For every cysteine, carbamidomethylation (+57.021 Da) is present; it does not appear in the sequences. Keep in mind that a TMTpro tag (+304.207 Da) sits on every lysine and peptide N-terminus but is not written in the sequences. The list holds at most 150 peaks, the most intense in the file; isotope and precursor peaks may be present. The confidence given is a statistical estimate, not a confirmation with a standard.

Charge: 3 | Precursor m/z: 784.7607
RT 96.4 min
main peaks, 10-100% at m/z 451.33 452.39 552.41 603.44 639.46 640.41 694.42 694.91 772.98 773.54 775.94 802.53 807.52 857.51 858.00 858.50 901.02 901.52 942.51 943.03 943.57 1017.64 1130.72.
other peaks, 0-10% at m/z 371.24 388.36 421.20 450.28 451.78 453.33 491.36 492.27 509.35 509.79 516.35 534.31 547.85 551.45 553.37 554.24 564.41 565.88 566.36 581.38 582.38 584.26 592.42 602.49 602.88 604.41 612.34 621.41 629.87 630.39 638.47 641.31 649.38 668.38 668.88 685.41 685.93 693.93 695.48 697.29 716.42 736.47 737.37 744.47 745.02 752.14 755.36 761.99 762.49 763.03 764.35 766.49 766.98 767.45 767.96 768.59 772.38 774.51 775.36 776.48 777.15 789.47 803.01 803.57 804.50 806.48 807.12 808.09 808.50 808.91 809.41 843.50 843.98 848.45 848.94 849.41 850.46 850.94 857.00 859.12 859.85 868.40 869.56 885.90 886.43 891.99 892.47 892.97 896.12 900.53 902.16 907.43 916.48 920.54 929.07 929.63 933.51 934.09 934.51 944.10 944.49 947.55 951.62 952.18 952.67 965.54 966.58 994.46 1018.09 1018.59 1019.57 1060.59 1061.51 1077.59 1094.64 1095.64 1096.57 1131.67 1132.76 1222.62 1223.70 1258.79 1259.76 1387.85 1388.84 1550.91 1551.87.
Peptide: WTGSAPILQQ[Deamidated]YYSTK (strong)
Chemical formula: C97[13C]14H168N20[15N]4O31; Calculated mass: 2351.2658 Da; Mass error: -2.4 ppm; Explained intensity: 54%; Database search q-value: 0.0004; Neutral mass: 2351.260 Da; Stretches of unproven order: T2-S4, P6-I7
Annotated peaks: y1 (451.33), b1 (491.36), b1+i (492.27), b7²⁺ (509.35), y2 (552.41), y2+i (553.37), b8²⁺ (565.88), b9²⁺ (629.87), y3 (639.46), y3+i (640.41), y8²⁺ (668.38), b10²⁺ (694.42), b4 (736.47), b4+i (737.37), b11-H2O²⁺ (766.98), y10²⁺ (772.98), b11²⁺ (775.94), y4 (802.53), b5 (807.52), b12²⁺ (857.51), b13-H2O²⁺ (891.99), b13²⁺ (901.02), b14-H2O²⁺ (942.51), y5 (965.54), y5+i (966.58), b7 (1017.64), y6 (1094.64), y6+i (1095.64), b8 (1130.72), b8+i (1131.67), b9 (1258.79), b9+i (1259.76), b10 (1387.85), b10+i (1388.84)

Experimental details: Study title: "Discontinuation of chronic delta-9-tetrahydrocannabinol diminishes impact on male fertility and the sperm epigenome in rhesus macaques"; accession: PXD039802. The sample analysed here came from Macaca mulatta. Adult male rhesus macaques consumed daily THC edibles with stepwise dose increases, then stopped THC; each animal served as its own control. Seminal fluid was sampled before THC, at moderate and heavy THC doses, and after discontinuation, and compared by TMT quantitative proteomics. Recorded for this sample: run type: fraction series; material: seminal fluid; mixed conditions: pre-THC, moderate THC, heavy THC and post-discontinuation samples plus pooled reference. The proteins underwent trypsin digestion. Which instrument? Orbitrap Fusion. Fragment tolerance: 0.5 m/z.